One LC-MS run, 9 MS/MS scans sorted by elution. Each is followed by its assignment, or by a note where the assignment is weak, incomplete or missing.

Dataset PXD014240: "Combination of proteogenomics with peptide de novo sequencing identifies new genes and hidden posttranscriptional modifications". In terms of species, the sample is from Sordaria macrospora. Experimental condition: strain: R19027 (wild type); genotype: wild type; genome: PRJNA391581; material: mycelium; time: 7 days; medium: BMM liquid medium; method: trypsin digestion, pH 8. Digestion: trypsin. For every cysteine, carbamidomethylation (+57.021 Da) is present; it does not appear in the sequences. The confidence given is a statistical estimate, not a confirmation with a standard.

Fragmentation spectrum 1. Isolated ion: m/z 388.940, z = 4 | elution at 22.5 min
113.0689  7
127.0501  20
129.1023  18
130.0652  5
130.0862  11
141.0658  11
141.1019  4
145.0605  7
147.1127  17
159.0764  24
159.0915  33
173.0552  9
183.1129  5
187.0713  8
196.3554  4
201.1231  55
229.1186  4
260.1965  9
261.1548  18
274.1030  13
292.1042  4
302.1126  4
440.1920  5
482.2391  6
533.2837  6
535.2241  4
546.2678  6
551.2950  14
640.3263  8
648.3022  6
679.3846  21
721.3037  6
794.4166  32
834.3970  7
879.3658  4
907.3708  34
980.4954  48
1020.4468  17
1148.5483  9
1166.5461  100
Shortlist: unidentified

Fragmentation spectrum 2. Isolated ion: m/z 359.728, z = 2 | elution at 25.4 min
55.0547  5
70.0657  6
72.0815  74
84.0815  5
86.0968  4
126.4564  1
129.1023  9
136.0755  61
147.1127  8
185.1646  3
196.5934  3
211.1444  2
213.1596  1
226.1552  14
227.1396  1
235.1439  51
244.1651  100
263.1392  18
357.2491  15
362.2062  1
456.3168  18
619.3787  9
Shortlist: unknown

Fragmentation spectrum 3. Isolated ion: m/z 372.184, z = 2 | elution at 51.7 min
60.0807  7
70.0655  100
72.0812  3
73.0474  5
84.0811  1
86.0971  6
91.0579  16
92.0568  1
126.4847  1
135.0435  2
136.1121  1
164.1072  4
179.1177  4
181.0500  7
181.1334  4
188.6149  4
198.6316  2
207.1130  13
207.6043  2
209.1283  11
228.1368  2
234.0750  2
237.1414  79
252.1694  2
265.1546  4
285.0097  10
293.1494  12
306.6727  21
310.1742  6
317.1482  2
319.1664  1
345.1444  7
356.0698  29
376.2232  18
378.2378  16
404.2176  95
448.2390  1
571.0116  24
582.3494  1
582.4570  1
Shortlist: unidentified

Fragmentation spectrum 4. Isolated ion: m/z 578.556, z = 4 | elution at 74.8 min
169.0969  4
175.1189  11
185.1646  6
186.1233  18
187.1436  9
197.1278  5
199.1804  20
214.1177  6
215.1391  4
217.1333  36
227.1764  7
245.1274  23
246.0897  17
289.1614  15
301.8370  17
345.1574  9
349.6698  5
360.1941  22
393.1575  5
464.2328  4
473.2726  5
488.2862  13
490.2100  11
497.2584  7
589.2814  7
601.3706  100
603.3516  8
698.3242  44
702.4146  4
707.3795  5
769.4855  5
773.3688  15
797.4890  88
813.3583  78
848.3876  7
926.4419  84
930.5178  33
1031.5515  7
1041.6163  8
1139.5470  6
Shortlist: none found

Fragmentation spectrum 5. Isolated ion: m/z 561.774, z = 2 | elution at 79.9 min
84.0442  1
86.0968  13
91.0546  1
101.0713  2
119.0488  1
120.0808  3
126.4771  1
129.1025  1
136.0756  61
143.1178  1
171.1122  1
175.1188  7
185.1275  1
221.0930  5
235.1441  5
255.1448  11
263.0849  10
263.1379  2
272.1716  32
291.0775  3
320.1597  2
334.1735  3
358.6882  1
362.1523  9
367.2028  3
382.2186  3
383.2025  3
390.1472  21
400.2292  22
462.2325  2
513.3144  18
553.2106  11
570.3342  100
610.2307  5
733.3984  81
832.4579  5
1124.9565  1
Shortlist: no confident match

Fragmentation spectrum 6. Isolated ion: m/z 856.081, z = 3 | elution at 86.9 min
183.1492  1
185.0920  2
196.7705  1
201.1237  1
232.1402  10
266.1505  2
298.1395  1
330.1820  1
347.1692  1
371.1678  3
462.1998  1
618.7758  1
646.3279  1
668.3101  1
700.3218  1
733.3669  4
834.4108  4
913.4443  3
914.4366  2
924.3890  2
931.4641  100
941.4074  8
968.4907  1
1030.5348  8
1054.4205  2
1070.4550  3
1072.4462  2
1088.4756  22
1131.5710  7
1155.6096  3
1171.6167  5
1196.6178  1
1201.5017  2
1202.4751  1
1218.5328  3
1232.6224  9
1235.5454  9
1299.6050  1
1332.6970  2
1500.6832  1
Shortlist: none found

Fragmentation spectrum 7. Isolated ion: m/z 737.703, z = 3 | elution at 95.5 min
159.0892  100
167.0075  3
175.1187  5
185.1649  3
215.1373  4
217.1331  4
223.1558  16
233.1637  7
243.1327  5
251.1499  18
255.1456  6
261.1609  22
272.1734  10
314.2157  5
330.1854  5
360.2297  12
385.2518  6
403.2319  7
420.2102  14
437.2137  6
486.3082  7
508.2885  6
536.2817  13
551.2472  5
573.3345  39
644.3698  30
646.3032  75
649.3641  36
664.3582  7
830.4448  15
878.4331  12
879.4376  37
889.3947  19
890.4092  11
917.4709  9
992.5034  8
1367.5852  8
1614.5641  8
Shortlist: unassigned

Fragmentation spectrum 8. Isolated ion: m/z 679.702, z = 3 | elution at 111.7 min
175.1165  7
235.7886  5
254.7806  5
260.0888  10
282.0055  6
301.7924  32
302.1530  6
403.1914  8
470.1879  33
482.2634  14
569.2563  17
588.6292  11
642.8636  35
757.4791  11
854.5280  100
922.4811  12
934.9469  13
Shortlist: not identified

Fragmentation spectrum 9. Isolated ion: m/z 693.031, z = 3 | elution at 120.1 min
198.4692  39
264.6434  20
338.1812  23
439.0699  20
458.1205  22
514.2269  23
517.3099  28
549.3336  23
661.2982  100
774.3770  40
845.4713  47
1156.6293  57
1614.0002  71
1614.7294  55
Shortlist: unidentified